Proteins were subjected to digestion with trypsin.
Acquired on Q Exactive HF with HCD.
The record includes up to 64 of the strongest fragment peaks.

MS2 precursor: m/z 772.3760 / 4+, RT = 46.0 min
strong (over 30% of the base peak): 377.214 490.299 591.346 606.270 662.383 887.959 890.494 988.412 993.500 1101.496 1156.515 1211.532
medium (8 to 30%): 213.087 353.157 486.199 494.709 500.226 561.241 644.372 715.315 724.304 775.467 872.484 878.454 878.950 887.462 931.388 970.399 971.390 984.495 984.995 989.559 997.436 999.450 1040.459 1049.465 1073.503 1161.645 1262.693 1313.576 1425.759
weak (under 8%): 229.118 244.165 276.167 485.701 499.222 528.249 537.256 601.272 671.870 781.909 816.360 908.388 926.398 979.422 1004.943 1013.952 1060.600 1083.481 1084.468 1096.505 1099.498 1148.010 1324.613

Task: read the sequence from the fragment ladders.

Precursor at m/z 772.3760 and 4+, hence neutral mass 3085.475 Da.

y ions read from the C-terminal end; the starting point is water plus a proton (19.018):
y2 276.167: +257.149 = tentatively E + K, or R + T, order unknown
y3 377.214: +101.047 = T
y4 490.299: +113.085 = L/I
y5 591.346: +101.047 = T
y6 662.383: +71.037 = A
y7 775.467: +113.084 = L/I
y8 890.494: +115.027 = D
y9 989.559: +99.065 = V
y10 1060.600: +71.041 = A
y11 1161.645: +101.045 = T
y12 1262.693: +101.048 = T
y13 1425.759: +163.066 = Y
Last y -> MH+ (whole peptide): 1660.72 = an unassigned stretch

From a start of one proton (1.007), the b ions read from the N-terminal end:
b ion 353.157: +352.150 = an unassigned stretch
b ion 500.226: +147.069 = F
b ion 601.272: +101.046 = T
b ion 715.315: +114.043 = N
b ion 816.360: +101.045 = T
b ion 931.388: +115.028 = D
b ion 988.412: +57.024 = G
b ion 1101.496: +113.084 = L/I
b ion 1313.576: +212.080 = tentatively D + P, order unknown

b 1313.576 plus y 1425.759 differs from the neutral mass plus two protons by 348.15 = an unassigned stretch

So far the sequence reads <gap 352.150>FTNTDGL<gap 212.080><gap 348.15>YTTAVDLATLT<gap 257.149>, with masses in place of the unread parts. Each L may be isoleucine.

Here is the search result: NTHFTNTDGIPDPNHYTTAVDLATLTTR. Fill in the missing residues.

352.150 = NTH (calculated 352.150)
212.080 = PD (calculated 212.080)
348.15 = PNH (calculated 348.155)
257.149 = TR (calculated 257.149)
Its calculated mass is 3085.474 Da, and the precursor gives 3085.475.

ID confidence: 99%
Matched peaks:
m/z 988.412: b9
m/z 591.346: y5
m/z 662.383: y6
m/z 993.500: y18++
m/z 1101.496: b10
m/z 890.494: y8
m/z 887.959: y16++ isotope
m/z 1156.515: b21++
m/z 377.214: y3
m/z 490.299: y4
m/z 775.467: y7
m/z 887.462: y16++
m/z 984.995: y18-NH3++
m/z 1262.693: y12
m/z 500.226: b4
m/z 878.950: y16-NH3++
m/z 1049.465: b19++
m/z 984.495: y18-H2O++
m/z 1073.503: a10
m/z 931.388: b8
m/z 494.709: b9++
m/z 1425.759: y13
m/z 715.315: b6
m/z 353.157: b3
m/z 971.390: b9-NH3
m/z 644.372: y6-H2O
m/z 989.559: y9
m/z 213.087: int(PD)
m/z 1161.645: y11
m/z 872.484: y8-H2O
m/z 1040.459: b19-H2O++
m/z 878.454: y16-H2O++
m/z 724.304: int(PDPNHY)
m/z 970.399: b9-H2O
m/z 1313.576: b12
m/z 561.241: int(PDPNH)
m/z 486.199: b9-NH3++
m/z 276.167: y2
m/z 1060.600: y10
m/z 1148.010: b21-NH3++
m/z 1084.468: b10-NH3
m/z 601.272: b5
m/z 1004.943: b18-H2O++
m/z 229.118: int(DL)
m/z 1013.952: b18++
m/z 1083.481: b10-H2O
m/z 816.360: b7
m/z 781.909: y14++
m/z 485.701: b9-H2O++